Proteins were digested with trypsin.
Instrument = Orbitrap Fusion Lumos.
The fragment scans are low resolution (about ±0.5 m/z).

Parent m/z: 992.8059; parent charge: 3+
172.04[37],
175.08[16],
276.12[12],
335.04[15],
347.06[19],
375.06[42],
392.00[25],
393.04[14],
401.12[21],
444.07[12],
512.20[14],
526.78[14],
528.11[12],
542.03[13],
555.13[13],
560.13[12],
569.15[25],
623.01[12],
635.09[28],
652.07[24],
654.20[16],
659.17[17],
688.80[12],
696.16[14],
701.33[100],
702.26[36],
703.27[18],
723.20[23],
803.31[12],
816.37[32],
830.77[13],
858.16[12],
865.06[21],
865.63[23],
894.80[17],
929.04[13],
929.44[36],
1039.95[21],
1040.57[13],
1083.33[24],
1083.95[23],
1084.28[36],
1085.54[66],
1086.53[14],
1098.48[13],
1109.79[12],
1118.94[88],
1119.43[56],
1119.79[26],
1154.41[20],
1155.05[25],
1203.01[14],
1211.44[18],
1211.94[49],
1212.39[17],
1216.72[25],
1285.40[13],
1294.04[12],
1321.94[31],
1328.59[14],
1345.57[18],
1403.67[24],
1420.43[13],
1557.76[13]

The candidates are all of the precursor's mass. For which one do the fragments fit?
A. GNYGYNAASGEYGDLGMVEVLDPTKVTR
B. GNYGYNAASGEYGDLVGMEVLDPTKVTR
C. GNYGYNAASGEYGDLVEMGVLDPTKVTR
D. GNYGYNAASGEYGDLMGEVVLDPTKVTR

Candidate C. Matched b and y ions stand at 21 for A, 22 for B, 24 for C and 21 for D.

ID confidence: 0.99
Annotation: 175.08 -> y1+ | 276.12 -> y2+ | 375.06 -> y3+ | 701.33 -> y6+ | 816.37 -> y7+ | 929.44 -> y8+ | 1085.54 -> y10+ | 1216.72 -> y11+ | 1345.57 -> y12+ | 1557.76 -> y14+ | 865.63 -> y16++ | 1039.95 -> y19++ | 1083.33 -> y20++ | 1118.94 -> y21++ | 1155.05 -> y22++ | 1211.94 -> y23++ | 1321.94 -> y25++ | 1403.67 -> y26++ | 172.04 -> b2+ | 335.04 -> b3+ | 392.00 -> b4+ | 555.13 -> b5+ | 1084.28 -> b11+ | 1328.59 -> y12-NH3+ | 652.07 -> b6-NH3+ | 723.20 -> b7-NH3+ or y13++ | 702.26 -> y6+ iso1 | 1086.53 -> y10+ iso1